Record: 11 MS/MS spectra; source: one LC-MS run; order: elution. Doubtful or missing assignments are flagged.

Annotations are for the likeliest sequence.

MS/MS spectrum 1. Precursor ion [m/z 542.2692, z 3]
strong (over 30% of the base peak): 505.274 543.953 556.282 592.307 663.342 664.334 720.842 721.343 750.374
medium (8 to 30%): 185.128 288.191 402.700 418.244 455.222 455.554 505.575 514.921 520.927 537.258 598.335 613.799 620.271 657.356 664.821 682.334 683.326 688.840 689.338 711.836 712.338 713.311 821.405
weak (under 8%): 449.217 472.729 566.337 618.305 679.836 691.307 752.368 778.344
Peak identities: y4 (418.244); y5 +S (505.274); y8 +TNT (821.405); y8-NH3++ (402.700)
Leading candidate: YPASAQSVTNTSSVGR
Est. probability: 60%
Lower-ranked matches: another sequence or form (40%)
Measured neutral mass: 1623.786 Da

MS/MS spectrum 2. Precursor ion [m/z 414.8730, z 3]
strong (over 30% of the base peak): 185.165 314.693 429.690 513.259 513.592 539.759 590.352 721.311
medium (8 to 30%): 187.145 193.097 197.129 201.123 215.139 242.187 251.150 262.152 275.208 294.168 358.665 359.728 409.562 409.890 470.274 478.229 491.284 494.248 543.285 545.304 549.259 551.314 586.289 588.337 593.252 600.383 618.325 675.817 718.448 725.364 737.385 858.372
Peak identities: y2 +SR (262.152); y4 +SE (478.229); y5 +D (593.252); y6 +Q (721.311); y7 +H (858.372); y7++ (429.690); y10++ +SLL (586.289)
Leading candidate: ASLLHQDSESR
Est. probability: 99%
PTMs: none; Error: -2.3 ppm; Bonds covered: 6 of 10; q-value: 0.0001; Protein match: Uncharacterized protein C6orf15 (C6orf15, Q6UXA7); Measured neutral mass: 1241.597 Da

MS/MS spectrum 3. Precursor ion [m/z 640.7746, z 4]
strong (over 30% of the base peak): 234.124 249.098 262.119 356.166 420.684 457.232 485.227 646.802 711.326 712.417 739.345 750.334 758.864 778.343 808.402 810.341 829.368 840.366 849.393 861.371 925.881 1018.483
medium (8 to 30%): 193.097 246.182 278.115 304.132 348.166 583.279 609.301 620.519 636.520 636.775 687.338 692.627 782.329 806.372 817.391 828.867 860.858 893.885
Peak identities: y13++ (810.341); y14++ +T (860.858); y17+++ +PEE (692.627); b2 +(-17.03)-QH (249.098); b3 +V (348.166); b4 +H (485.227); b6 +PE (711.326); b6++ (356.166); b7 +E (840.366); b7++ (420.684); b16++ (925.881); y13-CH4SO++ (778.343); y14-CH4SO++ (828.867); a4 (457.232); p-NH3++++ (636.520); p-NH3++++ 13C (636.775); y14-CH4SO++ 13C (829.368)
Leading candidate: (-17.03)-QHVHPEETGGSDRYC(+57.02)NLM(+15.99)M(+15.99)QR
Est. probability: 90%
PTMs: cyclisation to pyroglutamate on the N-terminus, carbamidomethylation on C15, oxidation on M18 and oxidation on M19; Error: +0.1 ppm; Bonds covered: 7 of 20; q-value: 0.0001; Protein match: Ribonuclease 4 (RNASE4, P34096); Measured neutral mass: 2559.069 Da

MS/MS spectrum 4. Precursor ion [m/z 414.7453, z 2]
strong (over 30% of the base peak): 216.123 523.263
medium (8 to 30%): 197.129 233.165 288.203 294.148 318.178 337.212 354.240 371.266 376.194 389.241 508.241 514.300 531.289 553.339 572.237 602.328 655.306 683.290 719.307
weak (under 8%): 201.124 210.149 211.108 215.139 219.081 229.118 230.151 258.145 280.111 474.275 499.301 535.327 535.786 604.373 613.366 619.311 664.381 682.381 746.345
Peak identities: y3 +LEK (389.241); y5 +SK (604.373); b5 (553.339); b6 +E (682.381); y2-H2O (258.145); b3-H2O (294.148); b5-H2O (535.327); a2 (197.129)
Leading candidate: (-17.03)-QLSKLEK
Est. probability: 85%
Lower-ranked matches: another sequence or form (15%)
PTMs: cyclisation to pyroglutamate on the N-terminus; Error: +0.9 ppm; Bonds covered: 4 of 6; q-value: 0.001; Protein match: D-aminoacyl-tRNA deacylase 1 (DTD1, Q8TEA8); Measured neutral mass: 827.476 Da

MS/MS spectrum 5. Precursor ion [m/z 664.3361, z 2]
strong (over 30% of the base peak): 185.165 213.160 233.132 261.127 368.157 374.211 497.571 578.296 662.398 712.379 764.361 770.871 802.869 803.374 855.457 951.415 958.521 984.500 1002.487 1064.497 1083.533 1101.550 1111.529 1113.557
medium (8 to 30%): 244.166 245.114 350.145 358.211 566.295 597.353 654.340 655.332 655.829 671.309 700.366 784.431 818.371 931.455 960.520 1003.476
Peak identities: y4 (597.353); y5 +D (712.379); y9++ (578.296); p-H2O++ (655.332); p-NH3++ (655.829)
Leading candidate: TAEDAKDFFKR
Est. probability: 90%
PTMs: none; Error: +0.6 ppm; Bonds covered: 3 of 10; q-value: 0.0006; Protein match: Prefoldin subunit 5 (PFDN5, Q99471); Measured neutral mass: 1326.658 Da

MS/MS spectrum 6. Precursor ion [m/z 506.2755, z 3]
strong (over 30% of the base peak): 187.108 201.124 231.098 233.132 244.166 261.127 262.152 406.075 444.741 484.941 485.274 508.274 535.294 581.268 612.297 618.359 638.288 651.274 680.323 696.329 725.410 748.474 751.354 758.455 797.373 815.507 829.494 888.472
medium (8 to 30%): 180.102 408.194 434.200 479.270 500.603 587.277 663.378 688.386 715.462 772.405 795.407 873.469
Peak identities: y4 (535.294); y5 +K (663.378); b6 (612.297); y7-NH3 (888.472); y7-NH3++ (444.741); p-CH4SO+++ (484.941); p-NH3+++ (500.603); p-CH4SO+++ 13C (485.274)
Leading candidate: (-17.03)-QAAKTEIEKLQM(+15.99)K
Est. probability: 90%
PTMs: cyclisation to pyroglutamate on the N-terminus and oxidation on M12; Error: +5.3 ppm; Bonds covered: 3 of 12; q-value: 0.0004; Protein match: Proteasome subunit alpha type-3 (PSMA3, P25788); Measured neutral mass: 1515.805 Da

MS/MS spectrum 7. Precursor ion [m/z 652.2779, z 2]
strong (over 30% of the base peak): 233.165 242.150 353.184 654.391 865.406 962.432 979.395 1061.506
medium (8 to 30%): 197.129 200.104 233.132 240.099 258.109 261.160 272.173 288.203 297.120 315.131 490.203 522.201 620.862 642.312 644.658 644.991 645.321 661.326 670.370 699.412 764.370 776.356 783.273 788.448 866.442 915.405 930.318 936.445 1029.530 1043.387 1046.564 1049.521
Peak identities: y6 (783.273); y7 +M(+15.99) (930.318); y8 +L (1043.387); y8++ (522.201); b2 +FI (261.160); y4-H2O (490.203); y8-CH4SO (979.395); a2 (233.165)
Leading candidate: FILM(+15.99)DC(+57.02)M(+15.99)EGR
Est. probability: 90%
PTMs: oxidation on M4, carbamidomethylation on C6 and oxidation on M7; Error: +0.4 ppm; Bonds covered: 3 of 9; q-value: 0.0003; Protein match: Ragulator complex protein LAMTOR2 (LAMTOR2, Q9Y2Q5); Measured neutral mass: 1302.541 Da

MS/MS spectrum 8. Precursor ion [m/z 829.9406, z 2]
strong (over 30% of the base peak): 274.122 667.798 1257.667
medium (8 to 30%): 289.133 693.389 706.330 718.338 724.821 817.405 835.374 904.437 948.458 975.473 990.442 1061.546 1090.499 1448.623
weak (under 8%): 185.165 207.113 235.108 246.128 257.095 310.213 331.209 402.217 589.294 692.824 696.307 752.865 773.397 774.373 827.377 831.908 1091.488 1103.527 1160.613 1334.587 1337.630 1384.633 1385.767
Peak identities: y6 (706.330); y7 +E (835.374); y8 +L (948.458); y9 +L (1061.546); y10 +V (1160.613); y11 +P (1257.667); y12 +K (1385.767); y12++ (693.389); y13++ +C(+57.02) (773.397); b2 +IC(+57.02) (274.122); b3 +K (402.217); a2 (246.128); internal-C(+57.02)K (289.133); internal-PVL (310.213)
Leading candidate: IC(+57.02)KPVLLEGQVC(+57.02)SR
Est. probability: 99%
PTMs: carbamidomethylation on C2 and carbamidomethylation on C12; Error: +1.4 ppm; Bonds covered: 8 of 13; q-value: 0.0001; Protein match: Dickkopf-related protein 4 (DKK4, Q9UBT3); Measured neutral mass: 1657.867 Da
Likely co-fragmented peptide: LVGGPM(+15.99)DASVEEEGVR [z=2] - y3 (331.209); y5 (589.294); y6 (718.338); y7 (817.405); y8 (904.437); y9 (975.473); y10 (1090.499); y12 (1334.587)

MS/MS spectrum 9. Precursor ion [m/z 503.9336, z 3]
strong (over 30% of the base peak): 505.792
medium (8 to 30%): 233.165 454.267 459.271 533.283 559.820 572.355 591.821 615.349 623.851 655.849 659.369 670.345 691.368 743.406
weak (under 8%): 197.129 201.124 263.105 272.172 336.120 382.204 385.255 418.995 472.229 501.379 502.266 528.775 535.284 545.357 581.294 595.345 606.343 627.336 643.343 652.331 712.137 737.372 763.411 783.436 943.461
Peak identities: y4 (545.357); y8++ (535.284); y9++ +L (591.821); y10++ +A (627.336); y11++ +G (655.849); y12++ +A (691.368); y5-NH3 (643.343); y9-CH4SO++ (559.820); y11-CH4SO++ (623.851); y12-CH4SO++ (659.369)
Leading candidate: GAAGALM(+15.99)VYDITRR
Est. probability: 90%
PTMs: oxidation on M7; Error: +1.3 ppm; Bonds covered: 6 of 13; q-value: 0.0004; Protein match: Ras-related protein Rab-14 (RAB14, P61106); Measured neutral mass: 1508.779 Da

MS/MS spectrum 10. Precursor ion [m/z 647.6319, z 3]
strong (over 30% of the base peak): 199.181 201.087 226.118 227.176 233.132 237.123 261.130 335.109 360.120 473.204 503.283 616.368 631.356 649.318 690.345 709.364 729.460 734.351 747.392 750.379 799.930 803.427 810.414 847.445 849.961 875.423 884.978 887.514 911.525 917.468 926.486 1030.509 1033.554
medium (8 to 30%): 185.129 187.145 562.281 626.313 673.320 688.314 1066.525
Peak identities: y4 (503.283); y5 +L (616.368); y6 +I (729.460); y8 +GT (887.514); b2 +M(+15.99)L (261.130); y9-NH3 (1030.509); y12-H2O++ (688.314); a2 (233.132)
Leading candidate: M(+15.99)LGETC(+57.02)ADC(+57.02)GTILLQDK
Est. probability: 90%
PTMs: oxidation on M1, carbamidomethylation on C6 and carbamidomethylation on C9; Error: +2.5 ppm; Bonds covered: 5 of 16; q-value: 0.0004; Protein match: Protein ZNRD2 (ZNRD2, O60232); Measured neutral mass: 1939.874 Da

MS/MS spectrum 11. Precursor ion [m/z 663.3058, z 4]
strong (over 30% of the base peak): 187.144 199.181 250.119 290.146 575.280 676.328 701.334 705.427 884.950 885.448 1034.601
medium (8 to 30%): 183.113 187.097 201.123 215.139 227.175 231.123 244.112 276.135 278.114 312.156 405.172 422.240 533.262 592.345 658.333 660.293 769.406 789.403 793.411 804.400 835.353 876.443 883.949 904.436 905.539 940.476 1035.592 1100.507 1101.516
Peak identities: y2 +DR (290.146); y3 +D (405.172); y5 +GI (575.280); y6 +T (676.328); y7 +L (789.403); y8 +D (904.436); b2 +NY (278.114); a2 (250.119)
Leading candidate: NYIM(+15.99)DFQVGKEFEEDLTGIDDR
Est. probability: 90%
PTMs: oxidation on M4; Error: +1.4 ppm; Bonds covered: 7 of 21; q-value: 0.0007; Protein match: Retinol-binding protein 1 (RBP1, P09455); Measured neutral mass: 2649.194 Da

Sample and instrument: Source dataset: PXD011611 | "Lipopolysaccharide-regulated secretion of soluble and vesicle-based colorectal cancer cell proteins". This one is from Homo sapiens. Experimental condition: health: colorectal cancer. The enzyme used for digestion was trypsin. Mass spectrometer: Q Exactive. Fragmentation method: HCD.